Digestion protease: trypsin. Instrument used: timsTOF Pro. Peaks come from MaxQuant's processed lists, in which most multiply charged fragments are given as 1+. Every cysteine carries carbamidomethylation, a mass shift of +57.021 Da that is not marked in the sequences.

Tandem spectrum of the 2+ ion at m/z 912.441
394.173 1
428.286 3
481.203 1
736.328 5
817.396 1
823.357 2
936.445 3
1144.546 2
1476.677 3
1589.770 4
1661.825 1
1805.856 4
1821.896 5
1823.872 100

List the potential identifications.
YALGFQHALSPSASSCK (0.99)

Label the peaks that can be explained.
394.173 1 y3
428.286 3 none
481.203 1 y4
736.328 5 y7
817.396 1 b7
823.357 2 y8
936.445 3 y9
1144.546 2 y11
1476.677 3 y14
1589.770 4 y15
1661.825 1 none
1805.856 4 none
1821.896 5 none
1823.872 100 parent

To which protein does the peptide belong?
A-kinase anchor protein 4 (Akap4, Q60662), residues 121 to 137.